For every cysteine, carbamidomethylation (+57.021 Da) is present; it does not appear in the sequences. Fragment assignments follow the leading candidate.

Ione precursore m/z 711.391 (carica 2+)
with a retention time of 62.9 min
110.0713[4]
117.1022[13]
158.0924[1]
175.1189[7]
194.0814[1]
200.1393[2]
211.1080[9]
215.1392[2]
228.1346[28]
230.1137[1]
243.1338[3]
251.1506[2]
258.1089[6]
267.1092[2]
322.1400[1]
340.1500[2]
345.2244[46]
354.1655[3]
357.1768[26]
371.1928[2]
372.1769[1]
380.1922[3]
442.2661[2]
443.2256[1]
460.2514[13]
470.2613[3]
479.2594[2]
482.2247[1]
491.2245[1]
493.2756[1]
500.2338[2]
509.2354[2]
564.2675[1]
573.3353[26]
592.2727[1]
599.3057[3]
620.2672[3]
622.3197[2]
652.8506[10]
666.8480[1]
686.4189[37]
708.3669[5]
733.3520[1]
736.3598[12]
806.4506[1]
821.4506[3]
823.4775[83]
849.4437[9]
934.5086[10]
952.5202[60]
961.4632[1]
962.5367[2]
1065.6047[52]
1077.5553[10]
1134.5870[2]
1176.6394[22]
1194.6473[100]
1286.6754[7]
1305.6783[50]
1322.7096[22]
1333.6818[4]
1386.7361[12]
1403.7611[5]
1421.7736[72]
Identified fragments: 175.1189 y1, 345.2244 y3, 460.2514 y4, 573.3353 y5, 686.4189 y6, 823.4775 y7, 952.5202 y8, 1065.6047 y9, 1194.6473 y10, 1322.7096 y11, 228.1346 b2, 357.1768 b3, 470.2613 b4, 599.3057 b5, 736.3598 b6, 849.4437 b7, 962.5367 b8, 1077.5553 b9, 1134.5870 b10, 158.0924 y1-NH3, 443.2256 y4-NH3, 806.4506 y7-NH3, 934.5086 y8-H2O, 1176.6394 y10-H2O, 1305.6783 y11-NH3, 652.8506 y11-H2O++, 211.1080 b2-NH3, 340.1500 b3-NH3, 200.1393 a2, 442.2661 a4, 708.3669 a6, 821.4506 a7, 1421.7736 precursor, 215.1392 internal EL-CO, 230.1137 internal QE-CO, 243.1338 internal EL, 251.1506 internal HL, 258.1089 internal QE, 267.1092 internal EH, 354.1655 internal ELE-H2O, 371.1928 internal QEL, 372.1769 internal ELE, 380.1922 internal LEH, 479.2594 internal HLID, 493.2756 internal LEHL, 500.2338 internal QELE, 509.2354 internal ELEH, 110.0713 imm H
Proposed peptide: VQELEHLIDGLR
Certainty: 99%
Other contenders: -
Mods: none
Molecular formula: C62H104N18O20
Calculated monoisotopic mass: 1420.7674 Da
Cleavages seen: 11 of 11
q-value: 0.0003
Neutral mass: 1420.767 Da
Stretches of unproven order: none

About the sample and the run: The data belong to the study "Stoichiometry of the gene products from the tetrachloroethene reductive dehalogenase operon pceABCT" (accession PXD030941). Protease: trypsin. Spectra from Orbitrap Exploris 480.